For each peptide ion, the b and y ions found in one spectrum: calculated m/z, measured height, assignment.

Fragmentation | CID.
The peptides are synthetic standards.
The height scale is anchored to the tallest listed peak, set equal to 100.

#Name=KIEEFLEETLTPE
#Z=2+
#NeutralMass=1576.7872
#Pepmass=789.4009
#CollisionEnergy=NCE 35
        mass    abundance   annotation
     245.113         30.0          y_2
     346.161         12.0          y_3
     459.245          1.0          y_4
     500.271          2.0          b_4
     560.293          3.0          y_5
     616.824          1.0       b_10^2
     647.340          4.0          b_5
     667.348          9.0       b_11^2
     689.335          4.0          y_6
     715.874          5.0       b_12^2
     760.424         11.0          b_6
     818.378          4.0          y_7
     889.467          6.0          b_7
     931.462          2.0          y_8
    1018.509          8.0          b_8
    1078.530          2.0          y_9
    1119.557          4.0          b_9
    1207.573          1.0         y_10
    1232.641         20.0         b_10
    1333.689        100.0         b_11
    1336.615          2.0         y_11
$$$$

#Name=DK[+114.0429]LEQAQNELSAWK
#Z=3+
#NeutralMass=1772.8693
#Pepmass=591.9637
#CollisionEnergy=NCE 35
        mass    abundance   annotation
     300.653          1.0        b_4^2
     302.676          2.0        y_5^2
     333.192         24.0          y_2
     358.172         37.0          b_2
     364.682          9.0        b_5^2
     367.198          2.0        y_6^2
     400.201         29.0        b_6^2
     404.229         24.0          y_3
     424.219         22.0        y_7^2
     464.230         49.0        b_7^2
     471.256         50.0          b_3
     488.248         27.0        y_8^2
     491.261         87.0          y_4
     521.252         24.0        b_8^2
     523.767         60.0        y_9^2
     585.773          1.0        b_9^2
     600.299         20.0          b_4
     604.345         95.0          y_5
     642.315         58.0       b_10^2
     652.318         28.0       y_11^2
     685.831         20.0       b_11^2
     708.859         46.0       y_12^2
     721.350         11.0       b_12^2
     728.357         43.0          b_5
     733.388         36.0          y_6
     799.394         32.0          b_6
     814.389         58.0       b_13^2
     829.928          5.0       y_13^2
     847.431        100.0          y_7
     927.453         19.0          b_7
     975.489         17.0          y_8
    1041.496          2.0          b_8
    1046.526          5.0          y_9
    1170.539          2.0          b_9
    1441.692          1.0         b_12
$$$$

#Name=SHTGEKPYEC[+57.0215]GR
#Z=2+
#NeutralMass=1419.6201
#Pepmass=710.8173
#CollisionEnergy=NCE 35
        mass    abundance   annotation
     225.098         18.8          b_2
     326.146          6.2          b_3
     369.182          3.1        b_7^2
     391.169          6.2        y_6^2
     392.171         12.5          y_3
     512.210         15.6          b_5
     548.248          3.1        y_9^2
     595.251          6.2       b_10^2
     598.772         75.0       y_10^2
     623.761          9.4       b_11^2
     640.305         34.4          b_6
     667.301         31.2       y_11^2
     684.277         37.5          y_5
     781.330        100.0          y_6
     909.425         40.6          y_7
    1029.464         18.8          b_9
    1038.467          9.4          y_8
    1095.489         43.8          y_9
    1196.536         37.5         y_10
$$$$

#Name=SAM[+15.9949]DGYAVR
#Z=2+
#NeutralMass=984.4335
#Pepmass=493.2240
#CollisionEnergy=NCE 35
        mass    abundance   annotation
     159.076          3.0          b_2
     175.119         13.0          y_1
     254.648          1.0        y_4^2
     274.187          8.0          y_2
     306.112          6.0          b_3
     345.224         22.0          y_3
     414.189        100.0        y_7^2
     421.139         37.0          b_4
     449.708         74.0        y_8^2
     478.160          8.0          b_5
     508.288         10.0          y_4
     565.309         18.0          y_5
     641.224         10.0          b_6
     680.336         40.0          y_6
     712.261          5.0          b_7
     811.329         13.0          b_8
     827.372         22.0          y_7
$$$$

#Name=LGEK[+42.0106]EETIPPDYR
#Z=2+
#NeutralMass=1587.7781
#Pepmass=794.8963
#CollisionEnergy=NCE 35
        mass    abundance   annotation
     338.182          7.0          y_2
     453.209          1.0          y_3
     470.261          1.0          b_4
     550.262          2.0          y_4
     599.304          2.0          b_5
     647.315        100.0          y_5
     709.844          1.0       y_11^2
     728.346          2.0          b_6
     760.399          3.0          y_6
     829.394          3.0          b_7
     861.446          2.0          y_7
     942.478         47.0          b_8
     990.489          2.0          y_8
    1039.531          1.0          b_9
    1119.532          2.0          y_9
    1251.610          2.0         b_11
$$$$

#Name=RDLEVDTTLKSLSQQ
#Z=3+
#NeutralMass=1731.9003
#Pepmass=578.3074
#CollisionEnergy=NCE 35
        mass    abundance   annotation
     257.635          3.0        b_4^2
     275.135          2.0          y_2
     345.693          6.0        y_6^2
     362.167         20.0          y_3
     402.235          1.0        y_7^2
     415.206          2.0        b_7^2
     452.759          2.0        y_8^2
     465.730          3.0        b_8^2
     475.251          2.0          y_4
     503.282          2.0        y_9^2
     514.262          3.0          b_4
     522.272          6.0        b_9^2
     560.796          6.0       y_10^2
     562.283         11.0          y_5
     586.320          2.0       b_10^2
     613.330          3.0          b_5
     629.836          3.0       b_11^2
     686.378         55.0       b_12^2
     690.378         11.0          y_6
     728.357          6.0          b_6
     729.894         14.0       b_13^2
     793.923        100.0       b_14^2
     803.462          5.0          y_7
     829.405          3.0          b_7
     930.453          4.0          b_8
    1043.537         10.0          b_9
$$$$

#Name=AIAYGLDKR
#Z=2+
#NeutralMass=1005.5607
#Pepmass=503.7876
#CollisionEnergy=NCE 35
        mass    abundance   annotation
     175.119         18.0          y_1
     185.128         15.0          b_2
     256.166         17.0          b_3
     266.166          1.0        y_4^2
     294.677          4.0        y_5^2
     303.214         90.0          y_2
     376.208         43.0        y_6^2
     411.727        100.0        y_7^2
     416.732          3.0        b_8^2
     418.241          9.0          y_3
     419.229          7.0          b_4
     468.269         24.0        y_8^2
     476.250         15.0          b_5
     531.325          8.0          y_4
     588.346         53.0          y_5
     589.334         19.0          b_6
     704.361         42.0          b_7
     751.410         39.0          y_6
     822.447         59.0          y_7
     832.456          6.0          b_8
$$$$

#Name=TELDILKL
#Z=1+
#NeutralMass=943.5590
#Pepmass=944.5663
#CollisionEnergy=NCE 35
        mass    abundance   annotation
     344.182         23.0          b_3
     373.281         18.0          y_3
     459.209         67.0          b_4
     486.365         15.0          y_4
     572.293         95.0          b_5
     601.392          9.0          y_5
     685.377        100.0          b_6
     714.476         51.0          y_6
     813.472         18.0          b_7
$$$$

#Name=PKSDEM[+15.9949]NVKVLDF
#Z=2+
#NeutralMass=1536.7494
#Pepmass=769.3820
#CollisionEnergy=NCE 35
        mass    abundance   annotation
     281.113          2.0          y_2
     394.197          2.0          y_3
     428.214          5.0          b_4
     493.266          2.0          y_4
     523.253          3.0        b_9^2
     555.779          1.0        y_9^2
     557.257          4.0          b_5
     572.787         13.0       b_10^2
     621.361         13.0          y_5
     629.329         43.0       b_11^2
     686.842        100.0       b_12^2
     704.292          3.0          b_6
     720.429          3.0          y_6
     720.856          8.0       y_12^2
     818.335          2.0          b_7
     834.472          2.0          y_7
     917.403         17.0          b_8
     981.507          6.0          y_8
    1045.498         10.0          b_9
    1110.550          6.0          y_9
    1144.567          5.0         b_10
    1225.577          2.0         y_10
    1312.609          9.0         y_11
$$$$

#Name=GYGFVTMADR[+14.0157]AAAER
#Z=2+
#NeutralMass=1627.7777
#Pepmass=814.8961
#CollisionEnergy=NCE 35
        mass    abundance   annotation
     278.114          6.0          b_3
     304.162          4.0          y_2
     375.199          6.0          y_3
     401.712          1.0        y_7^2
     425.182          9.0          b_4
     437.230          2.0        y_8^2
     446.236         10.0          y_4
     502.751          6.0        y_9^2
     517.273         25.0          y_5
     524.250         10.0          b_5
     553.275          6.0       y_10^2
     556.763          1.0       b_10^2
     592.282          1.0       b_11^2
     602.809          6.0       y_11^2
     625.298          6.0          b_6
     627.800          8.0       b_12^2
     663.319          2.0       b_13^2
     676.343          7.0       y_12^2
     687.390        100.0          y_6
     704.854         12.0       y_13^2
     727.840          6.0       b_14^2
     756.339          7.0          b_7
     786.385         27.0       y_14^2
     802.417          3.0          y_7
     827.376          4.0          b_8
     873.454          1.0          y_8
     942.403         28.0          b_9
    1004.494          2.0          y_9
    1105.542          3.0         y_10
    1112.519          8.0         b_10
    1183.556          5.0         b_11
    1254.594         11.0         b_12
    1325.631          9.0         b_13
    1454.673         49.0         b_14
$$$$